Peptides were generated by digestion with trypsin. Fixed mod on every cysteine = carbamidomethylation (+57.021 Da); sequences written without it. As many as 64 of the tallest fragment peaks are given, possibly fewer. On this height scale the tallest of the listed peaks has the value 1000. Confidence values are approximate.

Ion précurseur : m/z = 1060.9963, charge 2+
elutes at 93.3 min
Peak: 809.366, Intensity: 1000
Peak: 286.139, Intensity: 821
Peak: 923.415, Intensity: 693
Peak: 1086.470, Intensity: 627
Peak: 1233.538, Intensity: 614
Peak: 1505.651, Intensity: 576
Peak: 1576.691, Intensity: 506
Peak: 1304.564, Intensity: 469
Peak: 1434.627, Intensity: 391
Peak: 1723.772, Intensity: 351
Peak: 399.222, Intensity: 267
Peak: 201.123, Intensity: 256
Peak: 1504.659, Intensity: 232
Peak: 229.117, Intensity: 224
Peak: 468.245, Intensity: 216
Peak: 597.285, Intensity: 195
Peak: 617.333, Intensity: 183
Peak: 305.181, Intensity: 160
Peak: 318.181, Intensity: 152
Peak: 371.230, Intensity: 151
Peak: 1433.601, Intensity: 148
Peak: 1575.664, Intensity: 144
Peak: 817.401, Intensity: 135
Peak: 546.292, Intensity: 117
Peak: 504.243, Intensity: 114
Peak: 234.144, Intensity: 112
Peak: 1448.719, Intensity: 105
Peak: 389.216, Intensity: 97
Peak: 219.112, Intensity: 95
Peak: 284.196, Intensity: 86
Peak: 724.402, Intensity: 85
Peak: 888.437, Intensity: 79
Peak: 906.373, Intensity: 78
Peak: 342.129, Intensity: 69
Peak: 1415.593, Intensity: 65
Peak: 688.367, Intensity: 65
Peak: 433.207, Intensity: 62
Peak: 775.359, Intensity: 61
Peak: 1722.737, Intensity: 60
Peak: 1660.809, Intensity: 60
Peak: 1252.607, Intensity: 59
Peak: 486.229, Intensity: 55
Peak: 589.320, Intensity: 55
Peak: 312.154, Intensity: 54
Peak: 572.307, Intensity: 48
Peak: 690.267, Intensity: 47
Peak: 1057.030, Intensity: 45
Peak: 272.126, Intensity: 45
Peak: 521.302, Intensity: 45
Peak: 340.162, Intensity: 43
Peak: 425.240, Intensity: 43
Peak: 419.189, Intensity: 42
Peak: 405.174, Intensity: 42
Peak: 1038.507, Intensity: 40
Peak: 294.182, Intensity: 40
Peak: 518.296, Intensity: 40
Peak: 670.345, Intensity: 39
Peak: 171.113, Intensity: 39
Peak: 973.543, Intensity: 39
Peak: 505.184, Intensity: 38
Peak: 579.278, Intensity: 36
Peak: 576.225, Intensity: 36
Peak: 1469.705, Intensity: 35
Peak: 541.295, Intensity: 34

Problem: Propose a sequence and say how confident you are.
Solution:
1. DIGLFAAEAFYNPDEYASK - 99%

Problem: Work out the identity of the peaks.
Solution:
- 171.113: int IG
- 201.123: a2
- 219.112: int FA
- 229.117: b2
- 234.144: y2
- 272.126: int AAE
- 284.196: int IGL
- 286.139: b3
- 305.181: y3
- 318.181: int GLF
- 342.129: int PDE
- 371.230: a4
- 389.216: int GLFA
- 399.222: b4
- 419.189: int FAAE
- 468.245: y4
- 518.296: a5
- 546.292: b5
- 576.225: int PDEYA
- 579.278: y5-H2O
- 597.285: y5
- 617.333: b6
- 670.345: b7-H2O
- 688.367: b7
- 809.366: y7
- 817.401: b8
- 888.437: b9
- 906.373: y8-NH3
- 923.415: y8
- 1086.470: y9
- 1233.538: y10
- 1304.564: y11
- 1415.593: y12-H2O
- 1433.601: y12
- 1504.659: y13
- 1722.737: y15